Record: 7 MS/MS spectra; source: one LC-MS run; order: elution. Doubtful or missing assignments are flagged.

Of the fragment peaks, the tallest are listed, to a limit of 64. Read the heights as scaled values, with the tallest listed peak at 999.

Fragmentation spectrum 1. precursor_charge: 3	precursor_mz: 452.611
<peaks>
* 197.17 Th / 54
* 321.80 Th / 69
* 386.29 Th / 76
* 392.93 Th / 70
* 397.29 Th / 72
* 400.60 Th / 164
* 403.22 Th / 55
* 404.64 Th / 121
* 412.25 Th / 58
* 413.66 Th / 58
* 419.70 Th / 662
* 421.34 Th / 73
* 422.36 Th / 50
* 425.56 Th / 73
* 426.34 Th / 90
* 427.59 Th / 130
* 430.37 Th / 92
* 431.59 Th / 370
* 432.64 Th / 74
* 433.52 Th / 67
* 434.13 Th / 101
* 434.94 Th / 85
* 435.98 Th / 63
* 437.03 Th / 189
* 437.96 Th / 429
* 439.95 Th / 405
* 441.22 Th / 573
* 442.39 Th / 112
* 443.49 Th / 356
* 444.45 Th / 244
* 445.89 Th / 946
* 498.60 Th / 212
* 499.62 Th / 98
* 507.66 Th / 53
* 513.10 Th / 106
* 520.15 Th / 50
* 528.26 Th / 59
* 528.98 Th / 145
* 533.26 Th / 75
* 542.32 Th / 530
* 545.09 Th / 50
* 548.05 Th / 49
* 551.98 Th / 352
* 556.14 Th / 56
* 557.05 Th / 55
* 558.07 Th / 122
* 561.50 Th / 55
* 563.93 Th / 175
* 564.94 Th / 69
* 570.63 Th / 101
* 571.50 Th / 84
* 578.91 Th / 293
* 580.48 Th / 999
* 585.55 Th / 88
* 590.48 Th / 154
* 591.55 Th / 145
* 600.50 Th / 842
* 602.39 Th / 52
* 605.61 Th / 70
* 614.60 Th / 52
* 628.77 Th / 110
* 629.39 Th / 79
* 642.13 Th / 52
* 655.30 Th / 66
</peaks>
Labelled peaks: no ion series assigned
Possible sequences: not identified

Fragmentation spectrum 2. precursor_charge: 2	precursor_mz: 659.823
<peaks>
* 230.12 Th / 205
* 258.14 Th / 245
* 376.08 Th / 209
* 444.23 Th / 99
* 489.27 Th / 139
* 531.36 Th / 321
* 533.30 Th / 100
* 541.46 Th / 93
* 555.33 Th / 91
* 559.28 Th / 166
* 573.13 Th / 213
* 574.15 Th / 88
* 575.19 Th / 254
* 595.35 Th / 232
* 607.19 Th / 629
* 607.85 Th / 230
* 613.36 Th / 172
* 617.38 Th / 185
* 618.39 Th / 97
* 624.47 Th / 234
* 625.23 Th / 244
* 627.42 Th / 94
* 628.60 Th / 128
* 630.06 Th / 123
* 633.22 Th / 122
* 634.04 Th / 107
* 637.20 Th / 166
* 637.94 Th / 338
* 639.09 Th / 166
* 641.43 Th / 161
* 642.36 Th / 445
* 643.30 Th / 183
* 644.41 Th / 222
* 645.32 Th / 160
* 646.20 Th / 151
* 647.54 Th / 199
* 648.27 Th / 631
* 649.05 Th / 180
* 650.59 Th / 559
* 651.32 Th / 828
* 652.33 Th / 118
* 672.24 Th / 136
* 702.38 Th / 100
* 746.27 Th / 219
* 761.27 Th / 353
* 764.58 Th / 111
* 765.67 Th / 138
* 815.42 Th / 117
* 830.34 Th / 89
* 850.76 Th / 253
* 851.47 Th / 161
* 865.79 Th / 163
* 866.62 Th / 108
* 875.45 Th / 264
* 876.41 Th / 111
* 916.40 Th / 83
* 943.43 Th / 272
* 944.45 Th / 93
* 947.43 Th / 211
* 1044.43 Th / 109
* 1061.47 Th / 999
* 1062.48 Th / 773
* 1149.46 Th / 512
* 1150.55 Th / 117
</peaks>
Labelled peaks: 1061.47 = y(8), 1062.48 = y(8) isotope, 650.59 = p-H2O^2, 531.36 = y(8)^2, 943.43 = b(7), 875.45 = y(7), 258.14 = b(2), 746.27 = y(6), 573.13 = b(4), 376.08 = y(3), 230.12 = a(2), 617.38 = y(5), 489.27 = y(4), 876.41 = y(7) isotope, 1044.43 = y(8)-NH3, 702.38 = b(5), 444.23 = b(3), 618.39 = y(5) isotope, 944.45 = b(7) isotope, 555.33 = b(4)-H2O, 830.34 = b(6), 574.15 = b(4) isotope
Possible sequences:
1) (+57.02)-SIWEEQINSR	toss-up

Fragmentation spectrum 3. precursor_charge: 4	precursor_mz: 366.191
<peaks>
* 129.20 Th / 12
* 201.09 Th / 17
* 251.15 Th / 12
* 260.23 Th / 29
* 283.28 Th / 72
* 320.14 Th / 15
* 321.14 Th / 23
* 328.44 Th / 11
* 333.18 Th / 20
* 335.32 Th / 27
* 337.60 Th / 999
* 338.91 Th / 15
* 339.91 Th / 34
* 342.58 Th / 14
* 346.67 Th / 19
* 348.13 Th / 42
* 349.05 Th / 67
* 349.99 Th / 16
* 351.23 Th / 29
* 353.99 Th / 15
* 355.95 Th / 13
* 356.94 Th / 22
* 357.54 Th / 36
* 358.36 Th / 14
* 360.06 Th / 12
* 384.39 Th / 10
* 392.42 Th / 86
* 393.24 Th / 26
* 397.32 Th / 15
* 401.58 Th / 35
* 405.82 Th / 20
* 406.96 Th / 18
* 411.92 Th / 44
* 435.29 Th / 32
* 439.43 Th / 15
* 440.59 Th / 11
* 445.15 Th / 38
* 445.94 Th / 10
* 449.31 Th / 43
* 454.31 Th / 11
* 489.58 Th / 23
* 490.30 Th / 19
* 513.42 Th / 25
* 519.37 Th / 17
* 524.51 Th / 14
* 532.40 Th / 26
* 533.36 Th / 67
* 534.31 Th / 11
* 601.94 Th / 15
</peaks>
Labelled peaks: 392.42 = b(7)^2, 533.36 = b(10)^2, 449.31 = b(8)^2, 339.91 = y(6)^2, 260.23 = y(2), 532.40 = y(9)^2
Possible sequences:
1) DLGLAFEIPAHIK and a calcium ion in place of two protons (+37.947 Da), position not fixed by the fragments	toss-up

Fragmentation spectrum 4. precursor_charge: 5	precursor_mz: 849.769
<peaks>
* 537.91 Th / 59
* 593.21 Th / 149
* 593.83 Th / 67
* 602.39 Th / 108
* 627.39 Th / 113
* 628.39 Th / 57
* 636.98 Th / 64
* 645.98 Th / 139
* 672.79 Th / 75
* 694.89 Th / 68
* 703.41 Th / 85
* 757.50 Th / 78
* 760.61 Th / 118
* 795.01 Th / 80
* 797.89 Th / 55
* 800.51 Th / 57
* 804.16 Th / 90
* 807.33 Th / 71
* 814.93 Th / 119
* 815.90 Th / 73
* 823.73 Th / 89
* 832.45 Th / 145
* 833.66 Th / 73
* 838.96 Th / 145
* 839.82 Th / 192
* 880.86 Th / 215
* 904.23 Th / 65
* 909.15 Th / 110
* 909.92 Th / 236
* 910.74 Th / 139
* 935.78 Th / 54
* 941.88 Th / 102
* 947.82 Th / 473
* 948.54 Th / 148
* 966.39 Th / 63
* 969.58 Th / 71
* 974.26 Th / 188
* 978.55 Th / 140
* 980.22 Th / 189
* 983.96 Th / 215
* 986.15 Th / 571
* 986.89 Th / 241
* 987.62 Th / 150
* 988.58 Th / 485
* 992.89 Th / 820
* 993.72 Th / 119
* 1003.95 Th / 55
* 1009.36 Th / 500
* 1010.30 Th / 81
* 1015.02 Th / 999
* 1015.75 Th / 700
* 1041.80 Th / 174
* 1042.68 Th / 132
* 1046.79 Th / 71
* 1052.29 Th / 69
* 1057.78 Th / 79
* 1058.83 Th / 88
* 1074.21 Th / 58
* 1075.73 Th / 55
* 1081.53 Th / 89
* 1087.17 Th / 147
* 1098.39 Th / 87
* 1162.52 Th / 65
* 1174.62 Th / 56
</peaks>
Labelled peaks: no ion series assigned
Possible sequences: no peptide assigned

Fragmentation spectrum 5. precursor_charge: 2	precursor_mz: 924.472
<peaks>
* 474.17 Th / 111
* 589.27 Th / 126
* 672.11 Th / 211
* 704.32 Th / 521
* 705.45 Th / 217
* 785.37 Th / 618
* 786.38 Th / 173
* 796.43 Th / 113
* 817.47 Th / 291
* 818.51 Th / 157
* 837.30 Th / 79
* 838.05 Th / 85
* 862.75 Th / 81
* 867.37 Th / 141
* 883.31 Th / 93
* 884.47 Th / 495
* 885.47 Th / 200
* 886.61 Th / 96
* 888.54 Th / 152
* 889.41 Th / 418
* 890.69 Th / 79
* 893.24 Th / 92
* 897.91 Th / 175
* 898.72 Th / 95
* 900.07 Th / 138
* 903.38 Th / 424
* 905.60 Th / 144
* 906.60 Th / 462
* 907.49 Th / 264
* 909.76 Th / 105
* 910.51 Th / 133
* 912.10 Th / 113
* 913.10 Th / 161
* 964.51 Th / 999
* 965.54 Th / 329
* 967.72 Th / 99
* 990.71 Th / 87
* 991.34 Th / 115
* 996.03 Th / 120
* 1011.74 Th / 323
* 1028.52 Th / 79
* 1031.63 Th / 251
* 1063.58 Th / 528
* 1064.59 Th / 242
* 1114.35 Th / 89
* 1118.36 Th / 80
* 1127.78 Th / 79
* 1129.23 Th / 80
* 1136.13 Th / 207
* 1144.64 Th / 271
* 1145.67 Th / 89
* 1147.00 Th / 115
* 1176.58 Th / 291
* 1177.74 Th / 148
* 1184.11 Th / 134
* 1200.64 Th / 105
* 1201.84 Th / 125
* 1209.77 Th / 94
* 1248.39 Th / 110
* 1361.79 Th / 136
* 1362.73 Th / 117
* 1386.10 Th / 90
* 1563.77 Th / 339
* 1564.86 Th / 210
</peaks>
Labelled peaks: 964.51 = y(7), 785.37 = b(7), 1063.58 = y(8), 704.32 = y(5), 884.47 = b(8), 1563.77 = y(13), 965.54 = y(7) isotope, 817.47 = y(6), 1176.58 = y(9), 1144.64 = b(10), 1031.63 = b(9), 1064.59 = y(8) isotope, 705.45 = y(5) isotope, 1564.86 = y(13) isotope, 885.47 = b(8) isotope, 786.38 = b(7) isotope, 818.51 = y(6) isotope, 1177.74 = y(9) isotope, 867.37 = b(8)-NH3, 1361.79 = y(11), 589.27 = y(4), 1362.73 = y(11) isotope, 474.17 = y(3), 1145.67 = b(10) isotope, 1127.78 = b(10)-NH3
Possible sequences:
1) (+57.02)-VQSDGQIVFIDDWIR	likely

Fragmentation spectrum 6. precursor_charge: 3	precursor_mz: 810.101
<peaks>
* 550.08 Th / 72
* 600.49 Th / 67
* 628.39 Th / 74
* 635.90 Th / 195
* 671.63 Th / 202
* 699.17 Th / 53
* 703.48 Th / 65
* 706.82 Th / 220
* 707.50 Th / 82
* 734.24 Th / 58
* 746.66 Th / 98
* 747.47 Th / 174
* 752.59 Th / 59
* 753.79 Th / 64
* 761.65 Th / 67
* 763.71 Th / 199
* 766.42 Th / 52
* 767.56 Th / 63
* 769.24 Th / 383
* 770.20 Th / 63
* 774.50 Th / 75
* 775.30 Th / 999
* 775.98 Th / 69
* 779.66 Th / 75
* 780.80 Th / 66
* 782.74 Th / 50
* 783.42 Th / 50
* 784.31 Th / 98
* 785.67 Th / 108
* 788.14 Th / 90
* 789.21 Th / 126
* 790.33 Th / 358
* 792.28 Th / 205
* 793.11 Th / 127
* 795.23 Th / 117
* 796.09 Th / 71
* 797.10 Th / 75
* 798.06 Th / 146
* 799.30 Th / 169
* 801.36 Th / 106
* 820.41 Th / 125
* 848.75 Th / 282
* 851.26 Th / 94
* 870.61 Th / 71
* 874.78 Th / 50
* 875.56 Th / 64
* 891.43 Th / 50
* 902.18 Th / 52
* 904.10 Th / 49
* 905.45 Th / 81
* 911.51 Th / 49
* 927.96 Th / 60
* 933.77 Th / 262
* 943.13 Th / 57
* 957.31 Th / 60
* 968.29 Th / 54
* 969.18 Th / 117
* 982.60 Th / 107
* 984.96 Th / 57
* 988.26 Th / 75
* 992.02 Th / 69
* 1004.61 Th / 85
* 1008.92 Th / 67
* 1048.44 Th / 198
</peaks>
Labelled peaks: 982.60 = b(11), 628.39 = b(7), 875.56 = y(8), 911.51 = b(10)
Possible sequences:
1) DLSAAGIGLLAAATQSLSM(+57.02)PASLGR	toss-up

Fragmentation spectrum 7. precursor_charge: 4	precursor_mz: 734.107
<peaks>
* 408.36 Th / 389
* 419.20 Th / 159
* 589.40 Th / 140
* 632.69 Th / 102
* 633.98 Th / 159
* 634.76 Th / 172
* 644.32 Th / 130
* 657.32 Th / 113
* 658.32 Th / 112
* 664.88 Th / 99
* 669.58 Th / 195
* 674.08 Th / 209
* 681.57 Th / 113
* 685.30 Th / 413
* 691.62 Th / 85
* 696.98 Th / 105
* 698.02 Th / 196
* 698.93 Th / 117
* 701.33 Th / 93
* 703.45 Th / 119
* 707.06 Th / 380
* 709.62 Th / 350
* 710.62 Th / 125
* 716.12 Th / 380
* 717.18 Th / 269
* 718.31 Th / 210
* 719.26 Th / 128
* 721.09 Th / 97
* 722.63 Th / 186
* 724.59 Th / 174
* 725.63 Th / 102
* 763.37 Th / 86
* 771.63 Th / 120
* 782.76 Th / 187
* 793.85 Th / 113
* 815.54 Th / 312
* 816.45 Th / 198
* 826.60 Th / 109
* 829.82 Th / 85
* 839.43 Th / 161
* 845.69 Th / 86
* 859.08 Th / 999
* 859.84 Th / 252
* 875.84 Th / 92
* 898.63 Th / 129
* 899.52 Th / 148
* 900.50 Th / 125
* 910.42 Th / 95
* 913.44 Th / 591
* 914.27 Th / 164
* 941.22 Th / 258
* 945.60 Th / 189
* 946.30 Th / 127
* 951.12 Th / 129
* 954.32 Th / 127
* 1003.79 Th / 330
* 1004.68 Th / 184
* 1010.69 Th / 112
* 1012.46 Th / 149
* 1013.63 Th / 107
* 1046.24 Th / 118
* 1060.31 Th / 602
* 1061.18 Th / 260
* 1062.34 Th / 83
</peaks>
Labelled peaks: 1060.31 = b(18)^2, 685.30 = b(6)-H2O, 408.36 = y(7)^2, 1003.79 = b(17)^2, 815.54 = y(7), 816.45 = y(7) isotope, 419.20 = y(3), 589.40 = y(5), 951.12 = y(16)^2, 703.45 = b(6)
Possible sequences:
1) VPYPVFESNPEFLYVEGLPEGIPFR, carrying a calcium ion in place of two protons (+37.947 Da) at an undetermined site	toss-up

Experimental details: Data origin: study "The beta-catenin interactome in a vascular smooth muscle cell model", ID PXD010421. The biological source of the sample is Rattus norvegicus. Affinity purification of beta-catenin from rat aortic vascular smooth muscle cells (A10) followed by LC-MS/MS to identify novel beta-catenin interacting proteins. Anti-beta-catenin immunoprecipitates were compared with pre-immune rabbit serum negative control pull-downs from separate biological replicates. Recorded for this sample: strain: A10 (ATCC CRL-1476); material: aortic vascular smooth muscle cells; medium: high glucose DMEM with 10% fetal bovine serum; treatment: rabbit serum control pull-down; extract: immunoprecipitate eluate. The proteins had been digested by trypsin. How were the spectra acquired? On LTQ Orbitrap Elite, using CID. MS2 resolution: low (0.5 m/z tolerance).